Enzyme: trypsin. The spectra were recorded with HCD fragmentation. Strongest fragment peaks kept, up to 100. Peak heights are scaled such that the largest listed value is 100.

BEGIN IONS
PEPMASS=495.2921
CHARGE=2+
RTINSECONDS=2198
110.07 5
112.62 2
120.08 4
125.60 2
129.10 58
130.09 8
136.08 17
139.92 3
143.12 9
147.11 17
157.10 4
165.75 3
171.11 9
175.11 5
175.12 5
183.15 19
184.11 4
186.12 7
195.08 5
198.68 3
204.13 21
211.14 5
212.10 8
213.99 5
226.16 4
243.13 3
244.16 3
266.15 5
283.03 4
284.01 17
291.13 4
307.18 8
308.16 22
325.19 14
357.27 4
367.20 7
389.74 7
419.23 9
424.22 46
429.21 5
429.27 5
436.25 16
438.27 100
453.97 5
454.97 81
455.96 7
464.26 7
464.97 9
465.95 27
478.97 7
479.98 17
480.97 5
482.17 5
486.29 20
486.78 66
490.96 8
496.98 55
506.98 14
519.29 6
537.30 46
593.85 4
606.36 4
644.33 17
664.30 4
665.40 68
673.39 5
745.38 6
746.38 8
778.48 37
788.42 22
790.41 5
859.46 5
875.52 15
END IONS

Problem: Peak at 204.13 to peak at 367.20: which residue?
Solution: Observed 163.07, residue mass 163.06, matched to tyrosine (Y).

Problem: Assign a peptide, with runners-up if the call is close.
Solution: NPIKIGYGK
How sure: 0.99
Other contenders: none in contention

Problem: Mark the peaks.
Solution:
- y1-H2O, 129.10
- y1-NH3, 130.09
- Imm-Y, 136.08
- int. IG-CO, 143.12
- y1, 147.11
- int. IG, 171.11
- int. PI-CO, 183.15
- a2, 184.11
- y2-H2O, 186.12
- b2-NH3, 195.08
- y2, 204.13
- int. PI, 211.14
- b2, 212.10
- b3-H2O, 307.18
- b3-NH3, 308.16
- b3, 325.19
- y3, 367.20
- y7²⁺, 389.74
- y4, 424.22
- b4-NH3, 436.25
- y8²⁺, 438.27
- precursor-H2O²⁺, 486.29
- precursor-NH3²⁺, 486.78
- y5, 537.30
- b6-NH3, 606.36
- y6, 665.40
- y7, 778.48

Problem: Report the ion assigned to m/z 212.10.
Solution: Peak m/z 212.10 -> b2: the first 2 residues (NP), charge 1+.

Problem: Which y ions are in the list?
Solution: y1, y2, y3, y4, y5, y6, y7 and y8.

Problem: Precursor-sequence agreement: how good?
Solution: The calculated m/z equals 495.2926; accordingly, the error equals -0.9 ppm.

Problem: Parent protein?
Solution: Putative RNA-binding protein 15B (RBM15B, Q8NDT2), residues 405 to 413; the same sequence is also encoded elsewhere (other genes: 1).